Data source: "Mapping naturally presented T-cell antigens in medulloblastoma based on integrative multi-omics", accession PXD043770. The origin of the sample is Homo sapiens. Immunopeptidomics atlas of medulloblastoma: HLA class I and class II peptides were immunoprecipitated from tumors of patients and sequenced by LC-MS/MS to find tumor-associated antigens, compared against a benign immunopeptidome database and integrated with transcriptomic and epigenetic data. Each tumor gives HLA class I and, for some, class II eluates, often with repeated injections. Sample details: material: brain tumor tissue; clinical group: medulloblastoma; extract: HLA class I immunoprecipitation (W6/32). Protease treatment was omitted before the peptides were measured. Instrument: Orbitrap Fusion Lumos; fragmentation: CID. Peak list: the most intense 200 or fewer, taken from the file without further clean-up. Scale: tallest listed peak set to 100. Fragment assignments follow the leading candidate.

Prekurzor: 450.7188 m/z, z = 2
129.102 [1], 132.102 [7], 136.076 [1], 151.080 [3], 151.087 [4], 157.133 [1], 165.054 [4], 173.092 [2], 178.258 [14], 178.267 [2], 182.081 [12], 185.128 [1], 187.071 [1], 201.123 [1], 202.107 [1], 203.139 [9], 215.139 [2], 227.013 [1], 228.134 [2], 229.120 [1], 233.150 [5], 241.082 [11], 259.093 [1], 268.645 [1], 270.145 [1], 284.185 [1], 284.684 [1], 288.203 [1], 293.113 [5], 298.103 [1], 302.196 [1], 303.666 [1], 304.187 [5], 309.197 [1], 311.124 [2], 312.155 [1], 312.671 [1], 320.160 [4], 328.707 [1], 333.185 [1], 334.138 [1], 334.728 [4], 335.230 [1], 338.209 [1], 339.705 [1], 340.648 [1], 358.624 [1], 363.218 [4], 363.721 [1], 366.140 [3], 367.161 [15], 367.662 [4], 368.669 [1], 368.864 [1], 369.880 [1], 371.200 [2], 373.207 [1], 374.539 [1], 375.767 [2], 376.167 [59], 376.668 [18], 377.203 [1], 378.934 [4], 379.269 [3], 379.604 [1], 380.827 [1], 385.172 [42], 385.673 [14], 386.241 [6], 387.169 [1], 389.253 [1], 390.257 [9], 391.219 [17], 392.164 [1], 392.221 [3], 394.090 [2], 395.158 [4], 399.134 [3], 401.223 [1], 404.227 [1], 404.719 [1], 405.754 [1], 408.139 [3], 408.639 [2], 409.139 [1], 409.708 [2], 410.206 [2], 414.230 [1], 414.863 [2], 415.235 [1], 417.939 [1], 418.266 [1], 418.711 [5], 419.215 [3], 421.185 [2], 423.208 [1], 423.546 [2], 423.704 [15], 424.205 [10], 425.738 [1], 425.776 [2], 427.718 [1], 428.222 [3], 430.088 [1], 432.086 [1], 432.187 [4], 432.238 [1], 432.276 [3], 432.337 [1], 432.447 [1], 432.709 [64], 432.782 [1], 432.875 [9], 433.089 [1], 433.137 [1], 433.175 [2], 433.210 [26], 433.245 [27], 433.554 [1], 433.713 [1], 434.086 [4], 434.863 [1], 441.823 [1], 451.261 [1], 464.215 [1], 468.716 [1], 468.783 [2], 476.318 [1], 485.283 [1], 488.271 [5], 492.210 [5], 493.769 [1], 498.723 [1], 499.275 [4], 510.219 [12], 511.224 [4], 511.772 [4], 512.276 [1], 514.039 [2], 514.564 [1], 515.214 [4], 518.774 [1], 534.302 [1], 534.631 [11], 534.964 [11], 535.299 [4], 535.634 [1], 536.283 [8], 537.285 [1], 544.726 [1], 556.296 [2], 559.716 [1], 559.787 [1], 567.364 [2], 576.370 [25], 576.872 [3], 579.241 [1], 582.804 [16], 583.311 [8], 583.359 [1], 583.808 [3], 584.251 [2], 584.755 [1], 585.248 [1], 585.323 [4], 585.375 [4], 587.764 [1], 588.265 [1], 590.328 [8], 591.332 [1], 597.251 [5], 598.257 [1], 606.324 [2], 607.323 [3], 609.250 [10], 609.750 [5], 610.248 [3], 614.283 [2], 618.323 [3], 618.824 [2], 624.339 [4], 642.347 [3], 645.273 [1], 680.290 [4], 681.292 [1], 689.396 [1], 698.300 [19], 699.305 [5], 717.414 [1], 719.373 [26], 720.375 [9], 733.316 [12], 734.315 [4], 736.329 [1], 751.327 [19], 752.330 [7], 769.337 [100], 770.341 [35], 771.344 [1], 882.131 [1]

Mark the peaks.
132.102 is y1, 185.128 is y2-H2O, 203.139 is y2, 241.082 is b2-H2O, 259.093 is b2, 298.103 is b3-H2O, 304.187 is y3, 373.207 is y4-H2O, 391.219 is y4, 392.221 is y4 13C, 395.158 is b4-H2O, 488.271 is y5, 492.210 is b5-H2O, 510.219 is b5, 511.224 is b5 13C, 579.241 is b6-H2O, 585.323 is y6, 597.251 is b6, 598.257 is b6 13C, 624.339 is y7-H2O, 642.347 is y7, 680.290 is b7-H2O, 681.292 is b7-H2O 13C, 698.300 is b7, 699.305 is b7 13C, 751.327 is b8-H2O, 752.330 is b8-H2O 13C, 769.337 is b8, 770.341 is b8 13C, 771.344 is b8 13C2

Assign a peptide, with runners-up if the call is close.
{"EEGPPSTAI": "very strong, 99%"}
Looks chimeric with: KSAVGFEY (2+), giving 182.081 is y1, 311.124 is y2, 386.241 is b4, 515.214 is y4, 590.328 is b6, 614.283 is y5, 719.373 is b7